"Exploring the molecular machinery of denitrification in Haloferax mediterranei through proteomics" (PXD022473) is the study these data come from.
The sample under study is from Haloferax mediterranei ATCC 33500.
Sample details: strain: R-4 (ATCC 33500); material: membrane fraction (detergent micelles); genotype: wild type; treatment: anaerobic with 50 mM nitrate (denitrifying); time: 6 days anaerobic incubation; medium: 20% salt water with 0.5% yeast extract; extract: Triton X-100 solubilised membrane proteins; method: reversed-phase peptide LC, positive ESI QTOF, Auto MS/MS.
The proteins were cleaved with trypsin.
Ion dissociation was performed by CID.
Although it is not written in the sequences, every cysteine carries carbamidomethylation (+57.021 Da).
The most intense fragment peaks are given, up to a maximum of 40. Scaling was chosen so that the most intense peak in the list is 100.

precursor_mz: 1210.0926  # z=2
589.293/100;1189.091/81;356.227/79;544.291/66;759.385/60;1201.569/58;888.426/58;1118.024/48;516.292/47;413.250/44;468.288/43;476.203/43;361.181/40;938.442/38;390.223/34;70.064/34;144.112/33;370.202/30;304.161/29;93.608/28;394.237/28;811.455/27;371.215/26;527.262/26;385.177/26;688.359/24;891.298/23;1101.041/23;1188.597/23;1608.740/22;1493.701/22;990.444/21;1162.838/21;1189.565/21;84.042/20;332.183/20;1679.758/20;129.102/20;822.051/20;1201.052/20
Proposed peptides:
1) AIK(+43.01)GMPVADAEEYLEAVIDGER [0.90]
Monoisotopic mass: 2418.1737 Da
From protein: Large ribosomal subunit protein uL22 (rpl22P, I3R7Q4)
Species: Haloferax mediterranei
Residues the ladder does not order: A1-I2, P6-V7, A10-L14, E21-R22
Ions assigned: {"immonium P": 70.064, "immonium E-H2O": 84.042, "y2": 304.161, "b3": 356.227, "y3": 361.181, "b4": 413.250, "y4": 476.203, "a5": 516.292, "b5-NH3": 527.262, "b5": 544.291, "y5": 589.293, "y6": 688.359, "y7": 759.385, "b8": 811.455, "y8": 888.426, "y17²⁺": 938.442, "y20²⁺": 1118.024, "precursor-NH3²⁺": 1201.569, "y13": 1493.701, "y14": 1608.740, "y15": 1679.758}